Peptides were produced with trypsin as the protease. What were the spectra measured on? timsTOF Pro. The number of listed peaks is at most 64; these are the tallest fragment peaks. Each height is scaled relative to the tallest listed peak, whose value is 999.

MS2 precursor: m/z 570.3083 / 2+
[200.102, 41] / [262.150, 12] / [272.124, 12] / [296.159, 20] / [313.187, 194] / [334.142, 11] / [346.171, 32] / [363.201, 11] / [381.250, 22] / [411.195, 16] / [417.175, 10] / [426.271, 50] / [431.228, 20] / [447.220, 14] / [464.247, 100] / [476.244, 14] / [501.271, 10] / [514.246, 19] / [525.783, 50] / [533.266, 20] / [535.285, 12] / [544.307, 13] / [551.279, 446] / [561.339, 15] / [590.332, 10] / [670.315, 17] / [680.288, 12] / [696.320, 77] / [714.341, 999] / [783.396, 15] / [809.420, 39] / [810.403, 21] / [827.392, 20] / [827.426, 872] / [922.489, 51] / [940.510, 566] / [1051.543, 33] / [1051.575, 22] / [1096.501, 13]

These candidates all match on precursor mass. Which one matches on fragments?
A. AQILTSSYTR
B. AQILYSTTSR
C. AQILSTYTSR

AQILYSTTSR, candidate B. In terms of matched b and y ions, the counts are 6 for A, 10 for B and 8 for C.

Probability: 99%
Ions assigned: 200.102 b2 | 262.150 y2 | 296.159 b3-NH3 | 313.187 b3 | 346.171 y3-NH3 | 363.201 y3 | 426.271 b4 | 447.220 y4-NH3 | 464.247 y4 | 525.783 y9-H2O++ | 533.266 y5-H2O | 551.279 y5 | 714.341 y6 | 809.420 y7-H2O | 810.403 y7-NH3 | 827.426 y7 | 940.510 y8 | 1051.543 y9-NH3